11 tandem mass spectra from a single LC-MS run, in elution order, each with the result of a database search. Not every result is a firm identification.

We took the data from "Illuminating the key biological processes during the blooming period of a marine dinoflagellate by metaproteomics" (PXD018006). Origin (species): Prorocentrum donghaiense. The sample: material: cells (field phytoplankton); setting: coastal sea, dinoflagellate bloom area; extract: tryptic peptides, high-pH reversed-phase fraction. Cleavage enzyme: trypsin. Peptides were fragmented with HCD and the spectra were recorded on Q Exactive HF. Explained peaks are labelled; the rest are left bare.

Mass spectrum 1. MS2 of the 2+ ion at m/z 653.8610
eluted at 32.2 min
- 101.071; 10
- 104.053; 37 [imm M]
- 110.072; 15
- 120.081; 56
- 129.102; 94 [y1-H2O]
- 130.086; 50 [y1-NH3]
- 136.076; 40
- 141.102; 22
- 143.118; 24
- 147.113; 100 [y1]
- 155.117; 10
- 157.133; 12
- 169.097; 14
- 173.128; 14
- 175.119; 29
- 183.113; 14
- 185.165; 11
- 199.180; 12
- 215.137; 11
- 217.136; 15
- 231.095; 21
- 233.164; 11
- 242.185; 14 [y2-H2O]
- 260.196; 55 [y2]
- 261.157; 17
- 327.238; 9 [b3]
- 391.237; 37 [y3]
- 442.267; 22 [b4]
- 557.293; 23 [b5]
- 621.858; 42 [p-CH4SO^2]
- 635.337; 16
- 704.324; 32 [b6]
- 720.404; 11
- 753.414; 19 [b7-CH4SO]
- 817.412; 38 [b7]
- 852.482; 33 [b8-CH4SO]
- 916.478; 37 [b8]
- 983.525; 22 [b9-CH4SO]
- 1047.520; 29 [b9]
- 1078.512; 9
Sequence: K[Methyl]AIDDM[Oxidation]IVMLK
ID confidence: favoured, 70%
Could also be: KAID[Methyl]DM[Oxidation]IVMLK [outside chance, 15%]
Same sequence; the site is what is uncertain.
Neutral mass: 1305.707 Da

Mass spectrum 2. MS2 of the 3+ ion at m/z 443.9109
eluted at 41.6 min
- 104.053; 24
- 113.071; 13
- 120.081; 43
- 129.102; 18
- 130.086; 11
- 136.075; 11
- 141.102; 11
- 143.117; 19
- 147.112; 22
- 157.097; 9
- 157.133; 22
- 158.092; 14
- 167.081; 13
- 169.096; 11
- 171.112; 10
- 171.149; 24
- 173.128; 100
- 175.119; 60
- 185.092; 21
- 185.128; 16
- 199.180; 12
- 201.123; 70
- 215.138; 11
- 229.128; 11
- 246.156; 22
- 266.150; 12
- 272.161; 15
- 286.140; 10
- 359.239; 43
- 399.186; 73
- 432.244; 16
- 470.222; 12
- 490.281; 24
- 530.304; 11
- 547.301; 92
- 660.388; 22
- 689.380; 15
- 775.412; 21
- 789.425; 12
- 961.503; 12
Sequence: unknown
Neutral mass: 1328.711 Da

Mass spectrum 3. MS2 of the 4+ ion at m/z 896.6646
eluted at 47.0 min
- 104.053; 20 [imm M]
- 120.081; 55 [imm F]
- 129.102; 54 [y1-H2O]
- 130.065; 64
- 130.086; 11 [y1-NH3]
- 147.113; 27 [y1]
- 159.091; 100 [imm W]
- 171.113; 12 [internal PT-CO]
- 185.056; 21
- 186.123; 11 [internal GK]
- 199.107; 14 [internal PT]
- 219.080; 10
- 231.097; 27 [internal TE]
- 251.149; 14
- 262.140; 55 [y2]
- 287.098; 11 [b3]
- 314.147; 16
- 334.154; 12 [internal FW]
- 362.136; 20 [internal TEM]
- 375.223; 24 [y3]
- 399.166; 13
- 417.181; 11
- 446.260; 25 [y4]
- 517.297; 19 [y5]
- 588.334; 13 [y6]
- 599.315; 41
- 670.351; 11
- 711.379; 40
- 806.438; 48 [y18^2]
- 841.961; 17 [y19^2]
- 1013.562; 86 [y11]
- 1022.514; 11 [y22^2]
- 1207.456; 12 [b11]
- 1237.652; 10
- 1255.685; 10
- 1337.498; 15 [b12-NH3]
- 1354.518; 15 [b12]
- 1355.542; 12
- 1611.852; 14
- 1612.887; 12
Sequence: NN[Deamidated]GGGFYNHNMFWTEMAPTGTGGKPSGALAAAIDK
ID confidence: favoured, 80%
Could also be: N[Deamidated]NGGGFYNHNMFWTEMAPTGTGGKPSGALAAAIDK [outside chance, 5%]
Same sequence; the site is what is uncertain.
Neutral mass: 3582.629 Da

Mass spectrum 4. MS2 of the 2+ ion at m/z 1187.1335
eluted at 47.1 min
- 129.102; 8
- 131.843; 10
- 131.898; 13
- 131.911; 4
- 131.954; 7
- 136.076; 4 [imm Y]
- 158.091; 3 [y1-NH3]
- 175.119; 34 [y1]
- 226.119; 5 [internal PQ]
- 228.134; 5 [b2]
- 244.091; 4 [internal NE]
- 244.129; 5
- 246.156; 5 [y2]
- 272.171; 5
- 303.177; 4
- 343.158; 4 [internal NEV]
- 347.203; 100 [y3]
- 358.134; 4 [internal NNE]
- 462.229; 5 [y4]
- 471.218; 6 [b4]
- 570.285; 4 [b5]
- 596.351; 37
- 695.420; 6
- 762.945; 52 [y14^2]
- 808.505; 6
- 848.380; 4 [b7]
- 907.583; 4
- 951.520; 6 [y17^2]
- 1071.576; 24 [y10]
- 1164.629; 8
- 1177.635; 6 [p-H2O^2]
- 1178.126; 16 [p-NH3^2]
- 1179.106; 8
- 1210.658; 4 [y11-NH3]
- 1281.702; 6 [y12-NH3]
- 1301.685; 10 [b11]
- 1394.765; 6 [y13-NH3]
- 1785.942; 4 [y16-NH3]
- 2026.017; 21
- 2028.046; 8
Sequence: INNEVYDILARPQTGLLDTAR at M+1
ID confidence: probable, 90%
Could also be: none found
Chemical formula: C103H170N30O34
Neutral mass: 2372.252 Da (M+1 peak)

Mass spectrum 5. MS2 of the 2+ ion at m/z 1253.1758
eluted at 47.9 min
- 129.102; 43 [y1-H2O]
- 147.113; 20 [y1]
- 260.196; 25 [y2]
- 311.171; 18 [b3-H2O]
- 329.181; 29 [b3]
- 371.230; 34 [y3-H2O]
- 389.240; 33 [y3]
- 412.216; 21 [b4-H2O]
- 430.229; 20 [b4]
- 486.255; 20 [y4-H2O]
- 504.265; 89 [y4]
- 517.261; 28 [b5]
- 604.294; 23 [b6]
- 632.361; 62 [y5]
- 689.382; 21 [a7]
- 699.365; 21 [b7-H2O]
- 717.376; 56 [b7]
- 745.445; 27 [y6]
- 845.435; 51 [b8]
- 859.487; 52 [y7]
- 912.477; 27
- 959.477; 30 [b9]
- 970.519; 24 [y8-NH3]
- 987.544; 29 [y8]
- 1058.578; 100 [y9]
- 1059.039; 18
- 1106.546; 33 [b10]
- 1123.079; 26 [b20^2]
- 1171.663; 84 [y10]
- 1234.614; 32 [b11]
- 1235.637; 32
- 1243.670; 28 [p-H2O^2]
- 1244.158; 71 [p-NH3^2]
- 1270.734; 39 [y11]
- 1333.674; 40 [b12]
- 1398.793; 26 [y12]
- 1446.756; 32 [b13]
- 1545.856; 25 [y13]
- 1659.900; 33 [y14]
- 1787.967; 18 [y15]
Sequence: KAETSSLQNFQVLAQNLKDEIK at M+1
ID confidence: secure, 99%
Could also be: none found
Chemical formula: C109H182N30O37
Neutral mass: 2504.337 Da (M+1 peak)

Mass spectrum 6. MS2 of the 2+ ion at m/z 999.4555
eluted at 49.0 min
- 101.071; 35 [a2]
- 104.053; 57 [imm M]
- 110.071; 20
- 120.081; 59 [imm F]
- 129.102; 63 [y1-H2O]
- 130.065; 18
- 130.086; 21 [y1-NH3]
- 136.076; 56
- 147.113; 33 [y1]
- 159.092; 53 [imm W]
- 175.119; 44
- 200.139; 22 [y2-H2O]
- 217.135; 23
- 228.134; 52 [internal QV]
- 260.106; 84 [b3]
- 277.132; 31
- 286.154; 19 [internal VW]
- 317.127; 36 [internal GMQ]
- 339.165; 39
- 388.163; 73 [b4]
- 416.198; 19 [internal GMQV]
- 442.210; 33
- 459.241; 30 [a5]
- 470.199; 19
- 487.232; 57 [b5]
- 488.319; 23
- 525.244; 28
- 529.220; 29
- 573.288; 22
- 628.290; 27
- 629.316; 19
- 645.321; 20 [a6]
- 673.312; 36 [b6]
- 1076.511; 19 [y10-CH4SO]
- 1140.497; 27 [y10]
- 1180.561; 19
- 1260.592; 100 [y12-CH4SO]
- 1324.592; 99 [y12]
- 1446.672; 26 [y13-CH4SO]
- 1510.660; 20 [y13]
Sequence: AGMQVWPSPDVM[Oxidation]EFMGAK at M+1
ID confidence: uncertain, 55%
Could also be: AGMQVWPSPDVMEFM[Oxidation]GAK at M+1 [outside chance, 30%]
Same sequence; the site is what is uncertain.
Neutral mass: 1996.896 Da (M+1 peak)

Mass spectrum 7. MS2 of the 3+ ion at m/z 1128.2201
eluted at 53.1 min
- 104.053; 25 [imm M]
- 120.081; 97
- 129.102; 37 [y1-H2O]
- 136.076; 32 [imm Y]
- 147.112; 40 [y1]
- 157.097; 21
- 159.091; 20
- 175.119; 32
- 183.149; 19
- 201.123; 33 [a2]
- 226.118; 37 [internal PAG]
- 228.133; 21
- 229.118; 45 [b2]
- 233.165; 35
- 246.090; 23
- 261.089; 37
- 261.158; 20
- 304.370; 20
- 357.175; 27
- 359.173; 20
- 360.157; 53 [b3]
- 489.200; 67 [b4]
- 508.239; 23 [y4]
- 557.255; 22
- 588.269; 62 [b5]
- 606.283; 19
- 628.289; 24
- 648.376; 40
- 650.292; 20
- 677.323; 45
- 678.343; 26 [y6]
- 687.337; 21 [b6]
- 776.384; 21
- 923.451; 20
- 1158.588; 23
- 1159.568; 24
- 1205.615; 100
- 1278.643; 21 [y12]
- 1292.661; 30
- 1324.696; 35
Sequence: DIMEVVAPAGPMYQAGTLSGNPLAM[Oxidation]TAGIETMK at M+2
ID confidence: probable, 85%
Could also be: none found
Chemical formula: C145H238N36O48S4
Neutral mass: 3381.638 Da (M+2 peak)

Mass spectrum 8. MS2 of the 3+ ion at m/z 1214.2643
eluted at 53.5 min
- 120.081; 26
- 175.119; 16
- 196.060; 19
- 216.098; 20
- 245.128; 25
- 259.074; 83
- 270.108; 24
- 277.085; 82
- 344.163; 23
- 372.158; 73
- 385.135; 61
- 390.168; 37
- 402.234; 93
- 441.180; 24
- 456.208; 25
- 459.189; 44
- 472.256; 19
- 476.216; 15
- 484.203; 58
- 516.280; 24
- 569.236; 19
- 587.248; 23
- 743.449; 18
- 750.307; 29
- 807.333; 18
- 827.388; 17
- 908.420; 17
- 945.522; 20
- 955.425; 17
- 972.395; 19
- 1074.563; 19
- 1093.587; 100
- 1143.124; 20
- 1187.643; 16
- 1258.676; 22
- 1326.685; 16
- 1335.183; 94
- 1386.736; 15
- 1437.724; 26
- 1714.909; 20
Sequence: no confident match
Neutral mass: 3639.771 Da

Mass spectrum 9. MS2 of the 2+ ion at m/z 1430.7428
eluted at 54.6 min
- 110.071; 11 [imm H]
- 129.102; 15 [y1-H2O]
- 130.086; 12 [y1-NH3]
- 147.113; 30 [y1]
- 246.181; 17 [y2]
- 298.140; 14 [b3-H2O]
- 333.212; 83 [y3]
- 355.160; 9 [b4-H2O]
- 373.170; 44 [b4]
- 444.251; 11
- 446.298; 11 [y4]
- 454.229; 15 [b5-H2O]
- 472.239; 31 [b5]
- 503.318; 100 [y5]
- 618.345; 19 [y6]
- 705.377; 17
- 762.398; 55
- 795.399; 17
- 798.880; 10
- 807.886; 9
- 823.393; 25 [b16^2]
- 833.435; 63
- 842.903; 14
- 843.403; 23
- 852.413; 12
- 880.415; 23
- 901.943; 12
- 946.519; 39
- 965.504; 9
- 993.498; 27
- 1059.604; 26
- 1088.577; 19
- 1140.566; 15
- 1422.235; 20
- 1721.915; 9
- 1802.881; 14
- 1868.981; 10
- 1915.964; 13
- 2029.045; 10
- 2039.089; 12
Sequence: DTVGVVEHGLFTGMTTAVIIAGADGISVK at M+2
ID confidence: probable, 90%
Could also be: none found
Chemical formula: C126H208N32O41S
Neutral mass: 2859.471 Da (M+2 peak)

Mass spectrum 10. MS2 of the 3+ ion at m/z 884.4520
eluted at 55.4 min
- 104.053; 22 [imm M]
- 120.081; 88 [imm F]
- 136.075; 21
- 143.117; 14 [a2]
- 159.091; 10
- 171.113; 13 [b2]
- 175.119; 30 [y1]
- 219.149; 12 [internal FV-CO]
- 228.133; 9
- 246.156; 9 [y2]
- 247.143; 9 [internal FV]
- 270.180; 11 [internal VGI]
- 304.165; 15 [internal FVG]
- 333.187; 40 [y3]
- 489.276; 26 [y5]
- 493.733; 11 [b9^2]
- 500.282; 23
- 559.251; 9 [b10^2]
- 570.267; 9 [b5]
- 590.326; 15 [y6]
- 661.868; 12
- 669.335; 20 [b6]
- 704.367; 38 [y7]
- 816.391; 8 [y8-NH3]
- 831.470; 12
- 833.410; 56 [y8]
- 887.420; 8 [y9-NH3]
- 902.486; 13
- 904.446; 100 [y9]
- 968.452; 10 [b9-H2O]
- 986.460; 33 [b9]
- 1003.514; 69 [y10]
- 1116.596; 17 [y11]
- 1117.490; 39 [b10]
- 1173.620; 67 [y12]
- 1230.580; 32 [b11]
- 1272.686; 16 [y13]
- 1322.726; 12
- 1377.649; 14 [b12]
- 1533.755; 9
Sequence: LGHDFVSTEMLFVGIVAENTGVSAR at M+2
ID confidence: secure, 99%
Could also be: none found
Chemical formula: C117H185N31O37S
Neutral mass: 2650.334 Da (M+2 peak)

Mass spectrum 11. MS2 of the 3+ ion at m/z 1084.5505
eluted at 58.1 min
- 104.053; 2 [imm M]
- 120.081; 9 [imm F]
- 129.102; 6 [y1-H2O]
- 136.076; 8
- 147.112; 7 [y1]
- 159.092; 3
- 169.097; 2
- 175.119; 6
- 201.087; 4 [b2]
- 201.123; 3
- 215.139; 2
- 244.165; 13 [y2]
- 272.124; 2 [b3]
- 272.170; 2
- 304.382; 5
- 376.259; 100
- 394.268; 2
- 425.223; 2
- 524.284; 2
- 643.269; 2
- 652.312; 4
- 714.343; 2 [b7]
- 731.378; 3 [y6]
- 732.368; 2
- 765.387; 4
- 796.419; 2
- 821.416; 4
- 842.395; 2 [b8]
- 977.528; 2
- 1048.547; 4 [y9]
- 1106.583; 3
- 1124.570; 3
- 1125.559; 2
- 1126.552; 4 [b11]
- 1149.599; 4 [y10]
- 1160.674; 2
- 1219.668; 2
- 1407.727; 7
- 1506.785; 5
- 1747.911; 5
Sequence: EAAEALEQVNAIAAGTATEM[Oxidation]LTGFLEMNLPK at M+2
ID confidence: probable, 90%
Could also be: none found
Chemical formula: C140H229N35O49S2
Neutral mass: 3250.630 Da (M+2 peak)